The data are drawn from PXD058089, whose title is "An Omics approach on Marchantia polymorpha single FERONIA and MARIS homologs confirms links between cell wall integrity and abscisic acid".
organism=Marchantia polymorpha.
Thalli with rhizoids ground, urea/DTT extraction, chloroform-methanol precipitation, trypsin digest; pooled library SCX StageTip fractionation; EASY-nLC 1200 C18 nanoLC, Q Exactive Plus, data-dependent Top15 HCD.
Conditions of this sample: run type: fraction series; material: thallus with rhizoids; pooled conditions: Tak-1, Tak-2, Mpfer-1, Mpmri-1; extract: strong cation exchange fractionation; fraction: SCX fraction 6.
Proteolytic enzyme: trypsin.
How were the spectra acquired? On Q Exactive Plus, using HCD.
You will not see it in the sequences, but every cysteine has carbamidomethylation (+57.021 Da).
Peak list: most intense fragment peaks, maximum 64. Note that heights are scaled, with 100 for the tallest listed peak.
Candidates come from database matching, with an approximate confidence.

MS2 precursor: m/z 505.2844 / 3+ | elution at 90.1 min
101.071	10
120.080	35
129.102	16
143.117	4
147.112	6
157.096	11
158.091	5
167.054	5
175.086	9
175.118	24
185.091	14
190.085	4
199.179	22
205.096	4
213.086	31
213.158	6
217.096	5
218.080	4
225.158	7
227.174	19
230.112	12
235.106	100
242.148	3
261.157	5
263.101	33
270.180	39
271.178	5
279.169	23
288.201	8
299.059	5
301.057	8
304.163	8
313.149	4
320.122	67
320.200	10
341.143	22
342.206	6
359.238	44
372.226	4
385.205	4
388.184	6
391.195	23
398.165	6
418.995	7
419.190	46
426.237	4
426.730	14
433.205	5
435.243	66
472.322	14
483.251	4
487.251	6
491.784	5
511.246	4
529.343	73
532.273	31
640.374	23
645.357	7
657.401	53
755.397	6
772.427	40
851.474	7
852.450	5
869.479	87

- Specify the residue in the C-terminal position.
  It is arginine (R).

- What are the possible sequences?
  1) DFGVLIPDQGIALR - firm, 99%

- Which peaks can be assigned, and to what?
  175.118 y1, 288.201 y2, 359.238 y3, 472.322 y4, 529.343 y5, 657.401 y6, 772.427 y7, 869.479 y8, 435.243 y8++, 491.784 y9++, 263.101 b2, 320.122 b3, 419.190 b4, 532.273 b5, 645.357 b6, 158.091 y1-NH3, 271.178 y2-NH3, 640.374 y6-NH3, 755.397 y7-NH3, 851.474 y8-H2O, 852.450 y8-NH3, 426.237 y8-H2O++, 426.730 y8-NH3++, 235.106 a2, 391.195 a4, 129.102 internal-GV-CO, 157.096 internal-GV, 185.091 internal-PD-CO, 199.179 internal-LI-CO, 205.096 internal-FG, 213.086 internal-PD, 213.158 internal-VL, 227.174 internal-LI, 242.148 internal-GIA, 270.180 internal-GVL, 304.163 internal-FGV, 341.143 internal-PDQ, 398.165 internal-PDQG, 511.246 internal-PDQGI, 101.071 imm Q, 120.080 imm F

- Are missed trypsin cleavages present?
  Zero missed sites.

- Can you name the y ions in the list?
  y1, y2, y3, y4, y5, y6, y7, y8 and y9.

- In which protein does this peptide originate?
  thioredoxin-dependent peroxiredoxin (AXG93_3822s1160, A0A176WJS1), residues 191 to 204.